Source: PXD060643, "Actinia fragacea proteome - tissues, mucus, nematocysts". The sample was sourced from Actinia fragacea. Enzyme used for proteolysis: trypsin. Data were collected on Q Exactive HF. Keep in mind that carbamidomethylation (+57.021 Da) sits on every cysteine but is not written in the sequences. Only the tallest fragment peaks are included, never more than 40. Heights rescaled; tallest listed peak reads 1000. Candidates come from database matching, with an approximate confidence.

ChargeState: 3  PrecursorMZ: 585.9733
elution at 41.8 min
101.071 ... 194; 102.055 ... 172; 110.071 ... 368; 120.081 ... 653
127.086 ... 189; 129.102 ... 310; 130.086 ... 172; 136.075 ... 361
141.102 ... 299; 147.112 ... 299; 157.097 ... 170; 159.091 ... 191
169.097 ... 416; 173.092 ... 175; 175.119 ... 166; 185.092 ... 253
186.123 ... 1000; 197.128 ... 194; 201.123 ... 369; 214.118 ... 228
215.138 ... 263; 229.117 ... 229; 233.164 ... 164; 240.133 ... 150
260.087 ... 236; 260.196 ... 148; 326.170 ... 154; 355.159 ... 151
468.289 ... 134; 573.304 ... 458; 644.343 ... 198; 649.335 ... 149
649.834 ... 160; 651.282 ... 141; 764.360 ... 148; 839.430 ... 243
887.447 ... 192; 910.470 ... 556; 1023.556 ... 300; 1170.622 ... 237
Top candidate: NVDGSIFIANQEAHIK
Match confidence: 99%
Modified residues: none
Formula: C77H122N22O25
Error: +1.7 ppm
Matched intensity: 53%
Source protein: Eukaryotic translation initiation factor 3 subunit K (LOC116288081, A0A6P8HDM7)
Protein positions: 180-195
Neutral mass: 1754.898 Da
Peptide ends: one end was not made by the enzyme
Ions assigned: 147.112 y1; 260.196 y2; 468.289 y4; 839.430 y7; 910.470 y8; 1023.556 y9; 1170.622 y10; 214.118 b2; 129.102 y1-H2O; 130.086 y1-NH3; 186.123 a2; 201.123 internal-SI; 260.087 internal-DGS; 101.071 Q immonium; 102.055 E immonium; 110.071 H immonium; 120.081 F immonium